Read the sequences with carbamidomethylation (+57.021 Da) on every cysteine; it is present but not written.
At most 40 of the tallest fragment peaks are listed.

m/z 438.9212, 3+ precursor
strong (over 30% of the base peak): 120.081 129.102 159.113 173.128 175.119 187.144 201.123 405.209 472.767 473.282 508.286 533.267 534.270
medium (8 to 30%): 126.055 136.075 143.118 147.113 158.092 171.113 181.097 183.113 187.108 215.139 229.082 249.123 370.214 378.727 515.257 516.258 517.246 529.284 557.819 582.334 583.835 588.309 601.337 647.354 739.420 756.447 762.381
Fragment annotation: 175.119 (y1 +R), 756.447 (y6), 378.727 (y6++), 472.767 (y8++ +ST), 508.286 (y9++ +A), 557.819 (y10++ +V), 601.337 (y11++ +S), 201.123 (b2 +LS), 158.092 (y1-NH3), 529.284 (y4-NH3), 739.420 (y6-NH3), 370.214 (y6-NH3++), 183.113 (b2-H2O), 173.128 (a2), 143.118 (internal-VA-CO), 159.113 (internal-SV-CO), 171.113 (internal-VA), 187.108 (internal-SV), 582.334 (internal-PISQR)
Plausible peptides:
1. LSVASTPISQRR [99%]
PTMs: none; Calculated monoisotopic mass: 1313.7415 Da; Precursor error: +0.2 ppm; Intensity explained: 49%; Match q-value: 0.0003; Taxon: Homo sapiens; Precursor neutral mass: 1313.742 Da; Order taken from the database: S5-T6, P7-R11

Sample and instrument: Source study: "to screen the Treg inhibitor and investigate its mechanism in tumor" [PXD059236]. The sample is from Homo sapiens. Sample details: strain: HEK293T expressing RUNX1-Clu-Myc; genotype: overexpression of RUNX1-Clu-Myc; treatment: MG132 then Lanatoside C; dose: MG132 5 µM; time: MG132 1 h, then Lanatoside C 6 h. The digest was prepared with trypsin. The measurements used Orbitrap Fusion Lumos as the mass spectrometer and HCD for fragmentation.